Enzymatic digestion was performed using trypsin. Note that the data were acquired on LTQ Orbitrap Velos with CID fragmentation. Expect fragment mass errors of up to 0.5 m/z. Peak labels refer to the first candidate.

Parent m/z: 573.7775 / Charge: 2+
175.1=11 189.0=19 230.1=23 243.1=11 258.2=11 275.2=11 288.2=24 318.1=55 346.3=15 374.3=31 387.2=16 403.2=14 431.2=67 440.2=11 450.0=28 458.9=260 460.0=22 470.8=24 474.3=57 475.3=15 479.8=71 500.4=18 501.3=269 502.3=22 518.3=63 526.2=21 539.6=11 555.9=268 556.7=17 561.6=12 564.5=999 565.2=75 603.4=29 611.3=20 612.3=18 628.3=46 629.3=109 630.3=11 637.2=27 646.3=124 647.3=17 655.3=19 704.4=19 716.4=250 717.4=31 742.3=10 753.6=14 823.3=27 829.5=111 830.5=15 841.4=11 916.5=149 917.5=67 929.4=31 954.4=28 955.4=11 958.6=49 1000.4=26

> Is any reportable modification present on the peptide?
No, none.

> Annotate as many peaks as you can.
501.3  y5
629.3  y6
716.4  y7
829.5  y8
958.6  y9
479.8  y9++
318.1  b3
431.2  b4
518.3  b5
646.3  b6
929.4  b9
1000.4  b10
470.8  y9-H2O++
628.3  b6-H2O
564.5  p-H2O++
502.3  y5 iso1
630.3  y6 iso1
647.3  b6 iso1
717.4  y7 iso1
830.5  y8 iso1

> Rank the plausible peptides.
GMELSQPDAAK
Match confidence: firm, 99%
Also possible: nothing close

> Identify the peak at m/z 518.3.
m/z: 518.3 | Ion: b5 | Description: the first 5 residues (GMELS), charge 1+

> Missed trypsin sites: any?
None present.